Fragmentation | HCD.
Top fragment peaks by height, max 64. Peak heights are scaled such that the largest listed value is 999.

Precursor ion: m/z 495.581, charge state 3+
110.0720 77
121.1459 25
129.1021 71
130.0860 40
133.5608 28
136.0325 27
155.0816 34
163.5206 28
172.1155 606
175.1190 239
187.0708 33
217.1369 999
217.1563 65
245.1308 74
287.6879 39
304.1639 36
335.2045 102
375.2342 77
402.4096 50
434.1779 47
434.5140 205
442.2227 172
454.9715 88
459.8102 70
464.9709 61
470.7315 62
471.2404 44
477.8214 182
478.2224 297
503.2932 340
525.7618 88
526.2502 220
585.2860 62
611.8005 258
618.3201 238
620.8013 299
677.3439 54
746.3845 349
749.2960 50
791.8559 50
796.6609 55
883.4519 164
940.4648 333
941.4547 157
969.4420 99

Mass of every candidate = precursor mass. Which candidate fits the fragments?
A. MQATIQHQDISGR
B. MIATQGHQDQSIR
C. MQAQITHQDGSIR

B fits best. Match counts for b and y ions: 4 for A, 13 for B and 3 for C.

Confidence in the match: very high, 99%
Annotated peaks:
110.07 H immonium
175.12 y1+
217.14 a2+
245.13 b2+
375.23 y3+
442.22 y7++
470.73 y8++
503.29 y4+
525.76 y9-H2O++
526.25 y9-NH3++
585.29 y10++
611.80 y11-H2O++
618.32 y5+
620.80 y11++
677.34 y12++
746.38 y6+
883.45 y7+
940.46 y8+